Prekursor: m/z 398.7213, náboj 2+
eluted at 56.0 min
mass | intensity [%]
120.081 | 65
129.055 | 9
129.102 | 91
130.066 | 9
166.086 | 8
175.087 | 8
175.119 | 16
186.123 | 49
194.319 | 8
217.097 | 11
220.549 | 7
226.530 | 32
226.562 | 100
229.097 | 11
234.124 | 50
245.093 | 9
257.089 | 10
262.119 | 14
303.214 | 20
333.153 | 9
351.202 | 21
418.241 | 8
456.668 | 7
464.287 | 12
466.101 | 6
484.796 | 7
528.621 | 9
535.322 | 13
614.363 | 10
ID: NFAIGKF
Reliability: good
Cleavages seen: 4 of 6 | Precursor neutral mass: 795.428 Da
Fragment ions:
  120.081 F immonium
  166.086 y1
  234.124 a2
  245.093 b2-NH3
  262.119 b2
  333.153 b3
  351.202 y3
  464.287 y4
  535.322 y5

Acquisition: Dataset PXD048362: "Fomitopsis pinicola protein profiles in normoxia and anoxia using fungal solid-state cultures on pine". Sample species: Fomitopsis pinicola. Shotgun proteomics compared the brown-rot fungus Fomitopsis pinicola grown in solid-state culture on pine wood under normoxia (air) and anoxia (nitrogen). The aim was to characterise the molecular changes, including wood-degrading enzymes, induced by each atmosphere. Proteolytic enzyme: trypsin. Spectrometer: Orbitrap Exploris 480.